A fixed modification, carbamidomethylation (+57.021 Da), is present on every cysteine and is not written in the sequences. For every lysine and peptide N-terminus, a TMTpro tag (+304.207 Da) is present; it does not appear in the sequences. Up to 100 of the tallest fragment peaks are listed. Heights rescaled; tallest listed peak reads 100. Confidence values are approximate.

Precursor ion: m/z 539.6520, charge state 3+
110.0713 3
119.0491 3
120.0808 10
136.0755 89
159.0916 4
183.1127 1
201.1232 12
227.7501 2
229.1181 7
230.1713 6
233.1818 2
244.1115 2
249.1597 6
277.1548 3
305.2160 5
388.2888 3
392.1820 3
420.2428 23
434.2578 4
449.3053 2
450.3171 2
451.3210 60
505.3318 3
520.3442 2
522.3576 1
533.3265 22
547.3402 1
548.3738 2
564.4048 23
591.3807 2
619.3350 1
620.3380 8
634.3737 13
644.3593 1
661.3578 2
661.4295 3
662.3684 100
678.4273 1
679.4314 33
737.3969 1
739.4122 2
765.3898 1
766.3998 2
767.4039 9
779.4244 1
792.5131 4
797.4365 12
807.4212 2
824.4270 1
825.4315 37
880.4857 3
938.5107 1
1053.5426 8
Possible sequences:
- DLEYLDLK [0.99]
Chemical formula: C62[13C]14H123N11[15N]4O22
Calculated monoisotopic mass: 1615.9318 Da
Bond coverage: 7 of 7
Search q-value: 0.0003
Protein match: Pleckstrin homology domain-containing family A member 7 (PLEKHA7, Q6IQ23)
Location: 662-669
Taxon: Homo sapiens
Neutral mass: 1615.934 Da
Peak annotations:
* 136.0755 = immonium Y
* 201.1232 = internal-LD-CO
* 229.1181 = internal-LD
* 249.1597 = internal-YL-CO
* 277.1548 = internal-YL
* 305.2160 = intact tag
* 392.1820 = internal-YLD
* 420.2428 = b1
* 451.3210 = y1
* 505.3318 = a2
* 533.3265 = b2
* 564.4048 = y2
* 634.3737 = a3
* 644.3593 = b3-H2O
* 662.3684 = b3
* 679.4314 = y3
* 792.5131 = y4
* 797.4365 = a4
* 807.4212 = b4-H2O
* 825.4315 = b4
* 938.5107 = b5
* 1053.5426 = b6

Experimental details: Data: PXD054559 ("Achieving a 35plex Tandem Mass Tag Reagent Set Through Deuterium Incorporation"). Taxonomy: Homo sapiens. Sample details: material: cells. Proteolytic enzyme: trypsin. The method of fragmentation was HCD.